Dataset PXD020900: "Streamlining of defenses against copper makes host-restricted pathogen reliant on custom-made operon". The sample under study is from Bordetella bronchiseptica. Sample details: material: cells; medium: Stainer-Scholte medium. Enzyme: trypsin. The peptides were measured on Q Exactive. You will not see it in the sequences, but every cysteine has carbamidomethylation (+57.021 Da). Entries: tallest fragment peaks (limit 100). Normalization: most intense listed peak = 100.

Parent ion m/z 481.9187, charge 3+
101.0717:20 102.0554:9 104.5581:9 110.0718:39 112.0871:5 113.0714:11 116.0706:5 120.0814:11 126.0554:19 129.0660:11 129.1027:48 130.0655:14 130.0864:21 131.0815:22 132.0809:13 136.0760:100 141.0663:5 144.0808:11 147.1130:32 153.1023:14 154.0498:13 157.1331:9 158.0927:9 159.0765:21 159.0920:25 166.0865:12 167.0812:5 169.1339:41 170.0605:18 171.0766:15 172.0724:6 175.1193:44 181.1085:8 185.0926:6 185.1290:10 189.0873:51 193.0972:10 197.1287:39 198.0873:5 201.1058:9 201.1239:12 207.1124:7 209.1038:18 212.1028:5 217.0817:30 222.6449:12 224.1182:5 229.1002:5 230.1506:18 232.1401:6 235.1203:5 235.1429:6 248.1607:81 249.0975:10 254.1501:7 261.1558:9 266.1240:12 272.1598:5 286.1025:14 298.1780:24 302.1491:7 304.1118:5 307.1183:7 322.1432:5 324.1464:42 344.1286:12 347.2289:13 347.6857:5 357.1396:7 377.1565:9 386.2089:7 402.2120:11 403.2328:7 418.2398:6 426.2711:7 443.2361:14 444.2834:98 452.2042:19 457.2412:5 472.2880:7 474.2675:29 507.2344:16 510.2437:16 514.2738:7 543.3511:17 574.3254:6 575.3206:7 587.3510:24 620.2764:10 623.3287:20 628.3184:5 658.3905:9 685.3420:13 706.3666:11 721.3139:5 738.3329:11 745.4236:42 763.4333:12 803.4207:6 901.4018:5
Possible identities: {"WHQQTGYVPVTK": "99%"}
Formula: C67H98N18O18 | Monoisotopic mass: 1442.7306 Da | Mass error: +2.5 ppm | Matched intensity: 42% | Protein: sn-glycerol-3-phosphate-binding periplasmic protein UgpB (L490_2727, A0ABR4RK66) | Location: 341-352 | Species: Bordetella bronchiseptica | Measured neutral mass: 1442.734 Da | Order not fixed by the main ion series: W1-H2, Q4-T5
Annotation: 101.0717 [imm Q] | 110.0718 [imm H] | 116.0706 [y(2)-NH3²⁺] | 129.1027 [y(1)-H2O] | 130.0864 [y(1)-NH3] | 136.0760 [imm Y] | 147.1130 [y(1)] | 159.0920 [imm W] | 222.6449 [y(4)²⁺] | 230.1506 [y(2)-H2O] | 248.1607 [y(2)] | 298.1780 [internal PVT] | 324.1464 [b(2)] | 347.2289 [y(3)] | 426.2711 [y(4)-H2O] | 444.2834 [y(4)] | 452.2042 [b(3)] | 543.3511 [y(5)] | 738.3329 [b(6)] | 745.4236 [y(7)-H2O] | 763.4333 [y(7)] | 901.4018 [b(7)]